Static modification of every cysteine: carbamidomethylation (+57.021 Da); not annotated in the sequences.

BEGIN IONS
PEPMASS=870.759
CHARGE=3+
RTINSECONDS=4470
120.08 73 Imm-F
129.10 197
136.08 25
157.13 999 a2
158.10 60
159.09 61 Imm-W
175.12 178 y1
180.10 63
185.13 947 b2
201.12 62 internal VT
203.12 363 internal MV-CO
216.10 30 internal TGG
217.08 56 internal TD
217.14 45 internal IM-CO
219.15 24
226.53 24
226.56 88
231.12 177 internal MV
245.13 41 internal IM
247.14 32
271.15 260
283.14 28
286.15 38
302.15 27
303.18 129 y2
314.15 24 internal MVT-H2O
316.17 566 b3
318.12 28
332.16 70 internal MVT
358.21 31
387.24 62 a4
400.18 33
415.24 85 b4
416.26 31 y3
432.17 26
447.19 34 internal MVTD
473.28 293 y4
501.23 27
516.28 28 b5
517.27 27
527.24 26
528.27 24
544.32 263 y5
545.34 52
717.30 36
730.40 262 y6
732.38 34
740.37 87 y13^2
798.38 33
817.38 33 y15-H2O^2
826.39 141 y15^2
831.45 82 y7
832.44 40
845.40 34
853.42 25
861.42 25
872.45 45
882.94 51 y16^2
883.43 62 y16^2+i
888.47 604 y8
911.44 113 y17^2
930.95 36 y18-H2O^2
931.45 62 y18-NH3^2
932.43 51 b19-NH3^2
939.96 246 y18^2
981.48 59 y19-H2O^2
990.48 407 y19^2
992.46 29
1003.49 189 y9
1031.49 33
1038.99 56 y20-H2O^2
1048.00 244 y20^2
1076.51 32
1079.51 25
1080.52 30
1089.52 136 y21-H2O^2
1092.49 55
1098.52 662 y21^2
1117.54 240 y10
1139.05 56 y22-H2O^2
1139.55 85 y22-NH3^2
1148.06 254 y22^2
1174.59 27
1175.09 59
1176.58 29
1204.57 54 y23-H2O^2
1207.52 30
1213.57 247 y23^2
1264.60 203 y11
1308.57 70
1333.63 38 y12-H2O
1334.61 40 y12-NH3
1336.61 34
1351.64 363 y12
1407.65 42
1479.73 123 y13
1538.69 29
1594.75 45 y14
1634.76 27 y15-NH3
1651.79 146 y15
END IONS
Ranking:
- AIMVTDTGGLGDKSFNDGTWAGIQR (0.99)
Chemical formula: C112H176N32O38S | Calculated mass: 2609.2544 Da | Matched intensity: 84% | Bond coverage: 23 of 24 | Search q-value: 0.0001 | Species: Fervidobacterium pennivorans | Observed mass: 2609.255 Da | Stretches of unproven order: A1-I2

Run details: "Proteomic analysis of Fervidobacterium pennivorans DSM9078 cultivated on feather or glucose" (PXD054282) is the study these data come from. The analysed material came from Fervidobacterium pennivorans DSM 9078. Sample conditions: strain: DSM 9078; genome: CP003260. The protein sample was treated with trypsin for digestion. Instrument of acquisition: Orbitrap Exploris 480.